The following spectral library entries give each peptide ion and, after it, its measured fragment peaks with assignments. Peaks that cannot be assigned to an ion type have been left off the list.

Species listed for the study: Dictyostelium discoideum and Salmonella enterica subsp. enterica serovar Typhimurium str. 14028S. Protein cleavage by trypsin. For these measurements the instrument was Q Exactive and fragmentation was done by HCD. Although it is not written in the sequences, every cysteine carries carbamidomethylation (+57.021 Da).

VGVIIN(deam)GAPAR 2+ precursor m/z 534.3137
129.102	20	a2+
141.102	5	int(AP-CO)
157.097	14	b2+
169.096	5	int(AP)
175.119	16	y1+
185.164	15	int(VI-CO)
199.180	23	int(II-CO)
213.159	9	int(VI)
227.175	8	int(II)
256.164	61	b3+
270.180	15	int(GVI)
326.181	13	y3-NH3+
341.253	26	a4+
343.207	5	y3+
350.192	4	y7++
369.248	15	b4+
383.263	5	int(GVII)
471.266	57	y5+
569.268	8	y6-NH3+
586.292	100	y6+
699.376	88	y7+
708.389	5	b8-NH3+
812.461	28	y8+
911.519	3	y9+
968.551	7	y10+
Estimated confidence: confident, 99%

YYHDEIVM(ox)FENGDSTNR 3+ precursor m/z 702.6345
102.055	14	immonium E
110.071	11	immonium H
120.081	100	immonium F
136.075	42	immonium Y
172.071	9	int(NG)
175.118	34	y1+
215.139	12	int(EI-CO)
216.097	8	int(TN)
243.134	8	int(EI)
249.123	22	int(FE-CO)
277.117	9	int(FE)
382.133	9	int(HDE)
464.188	8	b3+
477.242	44	y4+
649.285	60	y6+
708.259	31	b5+
746.301	13	y7-NH3+
763.328	94	y7+
821.343	42	b6+
874.356	8	y8-H2O+
875.351	11	y8-NH3+
892.371	31	y8+
920.415	50	b7+
1022.411	11	y9-NH3+
1039.436	27	y9+
1067.434	24	b8+
Estimated confidence: probable, 95%